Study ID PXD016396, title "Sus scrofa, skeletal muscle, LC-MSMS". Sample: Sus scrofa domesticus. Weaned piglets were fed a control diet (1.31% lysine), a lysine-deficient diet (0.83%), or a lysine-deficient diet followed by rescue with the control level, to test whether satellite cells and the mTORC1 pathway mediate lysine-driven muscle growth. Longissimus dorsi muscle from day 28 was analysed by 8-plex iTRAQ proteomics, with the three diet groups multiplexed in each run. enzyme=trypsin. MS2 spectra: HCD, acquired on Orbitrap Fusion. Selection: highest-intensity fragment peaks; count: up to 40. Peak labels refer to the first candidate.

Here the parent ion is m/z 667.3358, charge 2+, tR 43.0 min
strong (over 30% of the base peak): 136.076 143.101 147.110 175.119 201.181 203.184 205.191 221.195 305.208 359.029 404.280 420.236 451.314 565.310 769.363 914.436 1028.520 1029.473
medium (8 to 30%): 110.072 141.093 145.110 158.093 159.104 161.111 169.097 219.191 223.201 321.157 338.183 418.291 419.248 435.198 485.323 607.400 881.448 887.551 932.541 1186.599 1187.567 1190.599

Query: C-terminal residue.
R, that is, arginine.

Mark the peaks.
175.119: y1 +R, 338.183: y2 +Y, 565.310: y4 +IN, 914.436: y7 +FSD, 420.236: b1 +[iTRAQ8plex]-D, 769.363: b4 +FSD, 158.093: y1-NH3, 321.157: y2-NH3, 435.198: y3-NH3, 136.076: immonium Y

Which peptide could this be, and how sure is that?
- [iTRAQ8plex]-DFSDINYR | 95%

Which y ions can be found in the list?
y1, y2, y4 and y7.